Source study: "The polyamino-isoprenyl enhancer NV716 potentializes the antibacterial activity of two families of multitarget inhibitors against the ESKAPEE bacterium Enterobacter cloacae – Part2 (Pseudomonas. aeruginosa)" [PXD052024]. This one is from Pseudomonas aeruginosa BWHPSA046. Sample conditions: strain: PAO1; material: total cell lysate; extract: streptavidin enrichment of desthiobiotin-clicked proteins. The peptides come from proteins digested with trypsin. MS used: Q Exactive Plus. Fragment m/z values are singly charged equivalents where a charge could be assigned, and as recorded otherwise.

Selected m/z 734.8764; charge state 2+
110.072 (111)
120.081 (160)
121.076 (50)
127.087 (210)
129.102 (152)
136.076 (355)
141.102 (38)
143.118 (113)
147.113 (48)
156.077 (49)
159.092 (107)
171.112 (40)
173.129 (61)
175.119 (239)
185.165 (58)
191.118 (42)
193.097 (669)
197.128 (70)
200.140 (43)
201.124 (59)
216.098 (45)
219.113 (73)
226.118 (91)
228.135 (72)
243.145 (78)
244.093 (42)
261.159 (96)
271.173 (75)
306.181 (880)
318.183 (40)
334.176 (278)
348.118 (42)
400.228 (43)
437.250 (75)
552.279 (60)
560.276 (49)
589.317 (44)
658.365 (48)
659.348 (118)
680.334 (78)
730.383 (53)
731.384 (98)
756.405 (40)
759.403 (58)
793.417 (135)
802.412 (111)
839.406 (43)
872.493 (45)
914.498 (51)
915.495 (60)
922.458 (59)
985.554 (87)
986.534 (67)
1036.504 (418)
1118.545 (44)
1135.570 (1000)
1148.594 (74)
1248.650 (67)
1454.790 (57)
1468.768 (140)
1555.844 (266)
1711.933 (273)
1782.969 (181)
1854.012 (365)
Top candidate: (cam)-YIVNEIQDVYR (confidence 0.80)
Ion assignments:
136.076,immonium Y
175.119,y1
193.097,a1
216.098,int(NE-CO)
244.093,int(NE)
306.181,a2
334.176,b2
437.250,y3
552.279,y4
680.334,y5
793.417,y6
922.458,y7
1036.504,y8
1118.545,y9-NH3
1135.570,y9
1248.650,y10